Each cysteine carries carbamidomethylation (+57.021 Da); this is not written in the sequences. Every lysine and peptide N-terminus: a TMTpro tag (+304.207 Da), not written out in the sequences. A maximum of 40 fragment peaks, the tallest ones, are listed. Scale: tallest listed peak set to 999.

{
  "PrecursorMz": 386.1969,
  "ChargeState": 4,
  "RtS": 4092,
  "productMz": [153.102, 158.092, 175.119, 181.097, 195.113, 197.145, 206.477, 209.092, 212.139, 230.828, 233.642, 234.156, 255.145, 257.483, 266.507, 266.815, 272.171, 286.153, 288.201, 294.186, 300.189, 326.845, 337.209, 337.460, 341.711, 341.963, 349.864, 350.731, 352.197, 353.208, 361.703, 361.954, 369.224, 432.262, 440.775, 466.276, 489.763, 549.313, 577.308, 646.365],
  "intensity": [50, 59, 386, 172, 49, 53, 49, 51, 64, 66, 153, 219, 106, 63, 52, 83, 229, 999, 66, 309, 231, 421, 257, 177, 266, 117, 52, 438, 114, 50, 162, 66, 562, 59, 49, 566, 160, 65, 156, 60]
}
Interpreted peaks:
* 158.09 = y1-NH3
* 175.12 = y1
* 195.11 = internal-PP
* 206.48 = b2 3+
* 233.64 = y4 2+
* 255.15 = y2-NH3
* 266.82 = b3 3+
* 272.17 = y2
* 350.73 = b3-H3PO4 2+
* 352.20 = y3-NH3
* 361.70 = parent-H3PO4 4+
* 361.95 = parent-H3PO4 4+ isotope
* 369.22 = y3
* 466.28 = y4
* 489.76 = b5-H3PO4 2+
* 549.31 = y5-H3PO4
* 646.37 = y6-H3PO4
Sequence: RRT(ph)PT(ph)PPPR (confidence 0.99)
Calculated mass: 1540.7601 Da
Error: -1.1 ppm
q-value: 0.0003
Species: Homo sapiens
Measured neutral mass: 1540.758 Da

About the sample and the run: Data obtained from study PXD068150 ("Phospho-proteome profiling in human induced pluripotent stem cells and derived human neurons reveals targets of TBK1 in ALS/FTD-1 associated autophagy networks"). The sample derives from Homo sapiens. Recorded for this sample: method: TMTpro 18-plex, Orbitrap HCD MS2. Proteolytic enzyme: trypsin. The experiment used HCD for fragmentation.